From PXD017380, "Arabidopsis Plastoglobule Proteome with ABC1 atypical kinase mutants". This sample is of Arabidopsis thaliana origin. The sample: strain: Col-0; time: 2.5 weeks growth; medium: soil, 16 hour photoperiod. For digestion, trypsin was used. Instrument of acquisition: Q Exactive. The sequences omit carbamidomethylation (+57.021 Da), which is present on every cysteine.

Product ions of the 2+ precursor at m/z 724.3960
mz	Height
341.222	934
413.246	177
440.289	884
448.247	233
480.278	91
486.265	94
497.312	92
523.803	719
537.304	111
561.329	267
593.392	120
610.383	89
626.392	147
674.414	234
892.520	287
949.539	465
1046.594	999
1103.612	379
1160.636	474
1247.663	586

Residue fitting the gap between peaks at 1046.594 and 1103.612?
Peak-to-peak difference 57.018; matches glycine (G), residue mass 57.021.

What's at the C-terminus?
Lysine (K).

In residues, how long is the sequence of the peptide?
A total of 15 residues.

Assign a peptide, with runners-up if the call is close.
* LSSGGPGFALLETAK (confidence 0.99)

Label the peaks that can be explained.
448.247: y4
523.803: y10²⁺
561.329: y5
674.414: y6
892.520: y8
949.539: y9
1046.594: y10
1103.612: y11
1160.636: y12
1247.663: y13

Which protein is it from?
(thale cress) hypothetical protein (At1g52510, A0A178W824), residues 287 to 301; it is shared, with other genes numbering 2.